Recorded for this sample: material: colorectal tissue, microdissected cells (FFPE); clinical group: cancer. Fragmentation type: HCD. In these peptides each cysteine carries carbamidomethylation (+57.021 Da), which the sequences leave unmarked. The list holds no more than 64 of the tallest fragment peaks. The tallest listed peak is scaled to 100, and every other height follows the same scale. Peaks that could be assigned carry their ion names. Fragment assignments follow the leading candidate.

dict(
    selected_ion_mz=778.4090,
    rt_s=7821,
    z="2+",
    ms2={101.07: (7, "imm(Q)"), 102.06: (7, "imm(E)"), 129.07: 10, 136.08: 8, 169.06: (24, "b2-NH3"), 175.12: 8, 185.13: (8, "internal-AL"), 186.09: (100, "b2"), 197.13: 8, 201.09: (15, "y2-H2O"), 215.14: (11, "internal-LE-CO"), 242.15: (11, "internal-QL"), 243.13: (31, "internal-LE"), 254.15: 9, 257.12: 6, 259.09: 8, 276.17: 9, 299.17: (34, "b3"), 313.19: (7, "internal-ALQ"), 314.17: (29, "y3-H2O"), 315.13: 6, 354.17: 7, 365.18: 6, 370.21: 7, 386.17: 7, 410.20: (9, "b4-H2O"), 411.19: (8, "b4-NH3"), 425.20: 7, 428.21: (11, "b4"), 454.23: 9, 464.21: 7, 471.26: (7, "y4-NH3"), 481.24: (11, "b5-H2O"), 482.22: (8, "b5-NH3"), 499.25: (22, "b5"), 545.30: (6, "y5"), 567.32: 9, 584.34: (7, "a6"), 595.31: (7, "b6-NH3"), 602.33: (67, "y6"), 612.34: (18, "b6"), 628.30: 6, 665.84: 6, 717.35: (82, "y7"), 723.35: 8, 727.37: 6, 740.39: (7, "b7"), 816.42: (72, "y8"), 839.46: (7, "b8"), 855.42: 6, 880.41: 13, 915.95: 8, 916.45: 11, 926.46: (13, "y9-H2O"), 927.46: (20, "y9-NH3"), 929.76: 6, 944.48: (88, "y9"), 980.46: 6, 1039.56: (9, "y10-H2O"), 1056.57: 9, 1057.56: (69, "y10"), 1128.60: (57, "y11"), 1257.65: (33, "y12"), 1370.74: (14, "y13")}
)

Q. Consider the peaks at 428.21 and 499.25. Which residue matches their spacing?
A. That is a gap of 71.04, so it matches alanine (A) (residue mass 71.04).

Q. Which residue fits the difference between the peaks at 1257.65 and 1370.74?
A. A difference of 113.09 is observed; it matches leucine or isoleucine (L/I), residue mass 113.08.

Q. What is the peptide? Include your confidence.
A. GQLEALQVDGGRLEA
ID confidence: secure, 99%

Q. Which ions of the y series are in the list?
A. y5, y6, y7, y8, y9, y10, y11, y12 and y13.

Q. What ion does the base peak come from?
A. The annotation at m/z 186.09 is b2, which stands for the first 2 residues (GQ), charge 1+.